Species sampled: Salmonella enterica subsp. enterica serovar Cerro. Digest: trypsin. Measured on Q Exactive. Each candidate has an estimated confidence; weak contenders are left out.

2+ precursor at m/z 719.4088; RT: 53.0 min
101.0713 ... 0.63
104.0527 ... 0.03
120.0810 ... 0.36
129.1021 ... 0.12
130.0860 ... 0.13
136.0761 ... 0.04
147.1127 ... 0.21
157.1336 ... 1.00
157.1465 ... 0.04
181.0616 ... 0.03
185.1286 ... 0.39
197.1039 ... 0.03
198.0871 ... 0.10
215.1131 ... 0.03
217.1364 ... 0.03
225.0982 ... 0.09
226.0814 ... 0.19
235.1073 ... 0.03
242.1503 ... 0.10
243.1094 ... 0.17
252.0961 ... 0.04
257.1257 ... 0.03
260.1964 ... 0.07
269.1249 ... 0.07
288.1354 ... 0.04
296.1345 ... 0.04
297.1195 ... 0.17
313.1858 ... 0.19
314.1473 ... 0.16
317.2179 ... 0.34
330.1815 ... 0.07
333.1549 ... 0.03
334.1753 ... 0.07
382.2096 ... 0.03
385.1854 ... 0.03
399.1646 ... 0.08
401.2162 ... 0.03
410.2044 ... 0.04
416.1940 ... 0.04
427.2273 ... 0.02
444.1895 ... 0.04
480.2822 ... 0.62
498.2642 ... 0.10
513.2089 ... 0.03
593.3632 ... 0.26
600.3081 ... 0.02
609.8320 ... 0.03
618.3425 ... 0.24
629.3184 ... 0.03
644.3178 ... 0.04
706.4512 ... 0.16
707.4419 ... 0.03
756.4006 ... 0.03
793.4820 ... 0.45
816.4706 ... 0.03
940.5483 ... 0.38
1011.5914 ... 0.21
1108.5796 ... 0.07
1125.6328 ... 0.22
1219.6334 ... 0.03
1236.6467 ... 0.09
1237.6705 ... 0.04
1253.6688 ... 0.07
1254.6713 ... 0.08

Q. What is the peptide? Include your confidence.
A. AIQNAFSLIYGLK
Chance of being right: 99%
Alternatives: nothing close

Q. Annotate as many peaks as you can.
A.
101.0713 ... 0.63 Q immonium
104.0527 ... 0.03 ?
120.0810 ... 0.36 F immonium
129.1021 ... 0.12 y1-H2O
130.0860 ... 0.13 y1-NH3
136.0761 ... 0.04 Y immonium
147.1127 ... 0.21 y1
157.1336 ... 1.00 a2
157.1465 ... 0.04 ?
181.0616 ... 0.03 ?
185.1286 ... 0.39 b2
197.1039 ... 0.03 ?
198.0871 ... 0.10 ?
215.1131 ... 0.03 int(QN-CO)
217.1364 ... 0.03 ?
225.0982 ... 0.09 ?
226.0814 ... 0.19 ?
235.1073 ... 0.03 int(FS)
242.1503 ... 0.10 int(IQ)
243.1094 ... 0.17 int(QN)
252.0961 ... 0.04 ?
257.1257 ... 0.03 ?
260.1964 ... 0.07 y2
269.1249 ... 0.07 ?
288.1354 ... 0.04 ?
296.1345 ... 0.04 ?
297.1195 ... 0.17 ?
313.1858 ... 0.19 b3
314.1473 ... 0.16 int(QNA)
317.2179 ... 0.34 y3
330.1815 ... 0.07 ?
333.1549 ... 0.03 int(NAF)
334.1753 ... 0.07 int(IYG)
382.2096 ... 0.03 ?
385.1854 ... 0.03 ?
399.1646 ... 0.08 ?
401.2162 ... 0.03 ?
410.2044 ... 0.04 b4-NH3
416.1940 ... 0.04 ?
427.2273 ... 0.02 b4
444.1895 ... 0.04 ?
480.2822 ... 0.62 y4
498.2642 ... 0.10 b5
513.2089 ... 0.03 ?
593.3632 ... 0.26 y5
600.3081 ... 0.02 ?
609.8320 ... 0.03 ?
618.3425 ... 0.24 y11-H2O(2+)
629.3184 ... 0.03 ?
644.3178 ... 0.04 ?
706.4512 ... 0.16 y6
707.4419 ... 0.03 ?
756.4006 ... 0.03 ?
793.4820 ... 0.45 y7
816.4706 ... 0.03 ?
940.5483 ... 0.38 y8
1011.5914 ... 0.21 y9
1108.5796 ... 0.07 ?
1125.6328 ... 0.22 y10
1219.6334 ... 0.03 ?
1236.6467 ... 0.09 y11-NH3
1237.6705 ... 0.04 ?
1253.6688 ... 0.07 y11
1254.6713 ... 0.08 y11 M+1

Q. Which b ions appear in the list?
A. b2, b3, b4 and b5.